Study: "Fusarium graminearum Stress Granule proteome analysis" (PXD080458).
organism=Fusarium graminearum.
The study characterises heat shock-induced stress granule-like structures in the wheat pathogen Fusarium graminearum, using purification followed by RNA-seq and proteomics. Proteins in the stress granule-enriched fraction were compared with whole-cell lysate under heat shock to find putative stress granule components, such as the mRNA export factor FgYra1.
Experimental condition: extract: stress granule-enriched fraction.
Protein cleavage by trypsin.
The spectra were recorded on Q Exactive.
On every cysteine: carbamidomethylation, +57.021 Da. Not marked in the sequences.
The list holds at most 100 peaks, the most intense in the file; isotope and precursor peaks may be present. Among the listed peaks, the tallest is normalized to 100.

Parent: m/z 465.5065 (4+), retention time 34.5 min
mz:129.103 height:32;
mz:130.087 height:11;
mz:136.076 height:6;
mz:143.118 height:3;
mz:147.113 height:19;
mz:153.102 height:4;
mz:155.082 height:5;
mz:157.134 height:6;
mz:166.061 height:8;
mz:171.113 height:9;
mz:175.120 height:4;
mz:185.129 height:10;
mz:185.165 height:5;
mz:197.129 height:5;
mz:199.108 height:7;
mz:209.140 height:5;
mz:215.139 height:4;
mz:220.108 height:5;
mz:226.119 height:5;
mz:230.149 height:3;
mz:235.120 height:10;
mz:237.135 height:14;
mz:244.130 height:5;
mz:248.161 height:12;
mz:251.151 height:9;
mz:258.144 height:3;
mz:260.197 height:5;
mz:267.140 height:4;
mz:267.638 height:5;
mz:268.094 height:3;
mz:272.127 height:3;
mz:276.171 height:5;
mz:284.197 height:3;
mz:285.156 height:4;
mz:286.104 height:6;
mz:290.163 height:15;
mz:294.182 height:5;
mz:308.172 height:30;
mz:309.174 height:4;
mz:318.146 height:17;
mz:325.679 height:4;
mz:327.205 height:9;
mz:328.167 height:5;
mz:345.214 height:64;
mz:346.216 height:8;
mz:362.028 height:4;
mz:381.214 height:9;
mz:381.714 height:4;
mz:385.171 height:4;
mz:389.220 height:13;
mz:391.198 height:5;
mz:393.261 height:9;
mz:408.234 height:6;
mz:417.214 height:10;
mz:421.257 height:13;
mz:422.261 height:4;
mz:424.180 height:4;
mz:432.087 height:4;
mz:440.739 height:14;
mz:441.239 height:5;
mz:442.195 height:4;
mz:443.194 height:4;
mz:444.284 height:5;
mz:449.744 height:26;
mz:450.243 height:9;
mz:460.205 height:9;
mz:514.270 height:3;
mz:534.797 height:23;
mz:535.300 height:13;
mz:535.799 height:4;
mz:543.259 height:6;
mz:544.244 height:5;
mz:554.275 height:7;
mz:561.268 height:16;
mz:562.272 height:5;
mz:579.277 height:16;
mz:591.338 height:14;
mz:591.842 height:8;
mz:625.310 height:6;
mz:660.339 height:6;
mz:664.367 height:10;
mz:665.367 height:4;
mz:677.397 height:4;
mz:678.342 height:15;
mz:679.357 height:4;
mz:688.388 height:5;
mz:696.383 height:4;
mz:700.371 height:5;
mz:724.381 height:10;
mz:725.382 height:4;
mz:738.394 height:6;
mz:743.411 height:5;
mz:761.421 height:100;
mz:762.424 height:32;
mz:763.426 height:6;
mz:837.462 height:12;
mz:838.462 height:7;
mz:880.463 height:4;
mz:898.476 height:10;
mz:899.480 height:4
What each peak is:
  129.103 y1-H2O
  130.087 y1-NH3
  136.076 imm. Y
  143.118 AV-CO internal
  147.113 y1
  155.082 PG internal
  157.134 IA-CO internal
  171.113 AV internal
  185.129 IA internal
  197.129 VP internal
  199.108 PT internal
  209.140 VH-CO internal
  230.149 y2-H2O
  235.120 HP internal
  237.135 VH internal
  244.130 KD internal
  248.161 y2
  276.171 b2
  284.197 VIA internal
  308.172 AVH internal
  309.174 AVH internal isotope
  318.146 PGY internal
  327.205 y3-H2O
  345.214 y3
  346.216 y3 isotope
  381.214 y7++
  381.714 y7++ isotope
  391.198 b3
  417.214 PGYV internal
  421.257 IAVH internal
  422.261 IAVH internal isotope
  440.739 y8-H2O++
  441.239 y8-H2O++ isotope
  444.284 y4
  449.744 y8++
  450.243 y8++ isotope
  514.270 PGYVP internal
  534.797 y10++
  535.300 y10++ isotope
  535.799 y10++ 2nd isotope
  561.268 b5-H2O
  562.272 b5-H2O isotope
  579.277 b5
  591.338 y11++
  591.842 y11++ isotope
  660.339 b6-H2O
  664.367 y6
  665.367 y6 isotope
  678.342 b6
  743.411 y7-H2O
  761.421 y7
  762.424 y7 isotope
  763.426 y7 2nd isotope
  880.463 y8-H2O
  898.476 y8
  899.480 y8 isotope
Peptide call: FKDTSVIAVHPGYVPTK
Confidence: 0.99
Modified residues: none
Molecular formula: C87H135N21O24
Precursor mass error: -1.1 ppm
Matched intensity: 73%
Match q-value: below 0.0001
Source protein: Short-chain dehydrogenase chry4 (chry4, I1S3L0)
Species: Gibberella zeae